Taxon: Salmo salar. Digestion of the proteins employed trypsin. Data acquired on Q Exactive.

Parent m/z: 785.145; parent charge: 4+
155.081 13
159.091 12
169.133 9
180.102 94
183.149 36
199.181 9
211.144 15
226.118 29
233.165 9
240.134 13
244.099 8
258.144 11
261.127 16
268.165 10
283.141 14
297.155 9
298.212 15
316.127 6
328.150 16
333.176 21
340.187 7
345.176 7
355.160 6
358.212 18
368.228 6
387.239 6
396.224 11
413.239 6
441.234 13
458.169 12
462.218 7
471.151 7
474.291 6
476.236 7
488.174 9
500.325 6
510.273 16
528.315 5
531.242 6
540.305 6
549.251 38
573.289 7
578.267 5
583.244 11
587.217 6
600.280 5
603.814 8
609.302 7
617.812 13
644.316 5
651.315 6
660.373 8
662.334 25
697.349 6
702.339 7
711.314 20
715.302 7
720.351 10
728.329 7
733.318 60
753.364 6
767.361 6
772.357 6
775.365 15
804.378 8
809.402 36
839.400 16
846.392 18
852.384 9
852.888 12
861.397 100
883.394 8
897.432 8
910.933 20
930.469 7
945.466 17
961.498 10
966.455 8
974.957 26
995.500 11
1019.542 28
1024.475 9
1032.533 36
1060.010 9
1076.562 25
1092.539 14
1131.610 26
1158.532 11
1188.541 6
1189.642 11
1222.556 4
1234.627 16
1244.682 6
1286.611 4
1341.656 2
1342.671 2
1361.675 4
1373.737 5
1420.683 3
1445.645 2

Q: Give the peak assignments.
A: 861.397 b_15^2, 549.251 y_5, 809.402 y_7, 1019.542 y_9, 974.957 b_17^2, 1076.562 y_10, 662.334 y_6, 333.176 y_3, 711.314 b_6, 910.933 b_16^2, 358.212 int. PIF, 839.400 b_7, 510.273 y_9^2, 1234.627 b_11, 775.365 b_13^2, 1092.539 y_20-H2O^2, 283.141 int. PAN, 617.812 b_11^2, 852.888 b_15-NH3^2, 159.091 imm W, 583.244 b_5, 396.224 int. PANI, 1189.642 y_11, 268.165 int. LGP, 488.174 int. WEGD, 1060.010 b_19^2, 852.384 b_15-H2O^2, 966.455 b_17-NH3^2, 702.339 b_12-NH3^2, 462.218 y_4, 609.302 b_11-NH3^2, 345.176 int. SEK, 531.242 y_5-H2O, 644.316 y_6-H2O, 1420.683 b_12

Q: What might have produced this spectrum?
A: {"DTTQHQKPANIWEGDVQLGPIFISEKDA": "99%"}

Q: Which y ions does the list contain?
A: y3, y4, y5, y6, y7, y9, y10 and y11.

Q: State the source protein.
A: Zona pellucida sperm-binding protein 3 (LOC100380781, A0A1S3KPB9), residues 410 to 437.

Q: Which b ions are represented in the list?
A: b5, b6, b7, b11, b12, b13, b15, b16, b17 and b19.